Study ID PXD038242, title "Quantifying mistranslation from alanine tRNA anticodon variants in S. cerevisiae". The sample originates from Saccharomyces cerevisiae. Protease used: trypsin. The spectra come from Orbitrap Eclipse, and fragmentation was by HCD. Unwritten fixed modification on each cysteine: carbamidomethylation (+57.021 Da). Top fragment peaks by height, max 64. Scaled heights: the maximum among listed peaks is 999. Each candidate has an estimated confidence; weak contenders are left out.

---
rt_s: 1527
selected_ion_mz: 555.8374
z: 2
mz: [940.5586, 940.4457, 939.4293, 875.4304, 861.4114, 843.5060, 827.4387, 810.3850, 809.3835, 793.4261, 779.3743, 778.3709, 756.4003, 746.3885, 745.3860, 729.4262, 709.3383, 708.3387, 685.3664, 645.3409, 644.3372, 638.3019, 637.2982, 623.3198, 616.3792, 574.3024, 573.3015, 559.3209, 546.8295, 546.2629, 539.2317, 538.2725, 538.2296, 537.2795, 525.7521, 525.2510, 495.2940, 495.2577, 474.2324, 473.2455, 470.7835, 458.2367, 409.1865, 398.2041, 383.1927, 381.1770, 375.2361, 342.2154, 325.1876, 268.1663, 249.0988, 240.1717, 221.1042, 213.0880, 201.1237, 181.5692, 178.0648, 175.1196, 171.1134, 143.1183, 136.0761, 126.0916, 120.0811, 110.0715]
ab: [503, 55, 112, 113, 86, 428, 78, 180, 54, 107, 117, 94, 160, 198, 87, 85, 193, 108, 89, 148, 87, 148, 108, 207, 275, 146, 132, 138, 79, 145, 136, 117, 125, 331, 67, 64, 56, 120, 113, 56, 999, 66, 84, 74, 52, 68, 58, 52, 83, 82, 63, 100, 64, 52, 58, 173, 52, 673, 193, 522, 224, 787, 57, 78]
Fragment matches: y1 = 175.1196 | y5 = 616.3792 | y7 = 843.5060 | y8 = 940.5586 | y8 2+ = 470.7835 | b2 = 268.1663 | b3 = 325.1876 | b4 = 495.2940 | a1 = 143.1183 | a2 = 240.1717 | precursor-H2O 2+ = 546.8295 | imm. K(ac)-NH3 = 126.0916
Call: K[+42.0106]PGK[+42.0106]GK[+42.0106]TLR
Assignment confidence: 90%
Formula: C49H87N15O14; Precursor mass error: +4.1 ppm; Explained intensity: 44%; Bond coverage: 5 of 8; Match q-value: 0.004; Protein match: Oligo(A)/oligo(T)-binding protein (DAT1, P13483); Location: 16-24; Organism: Saccharomyces cerevisiae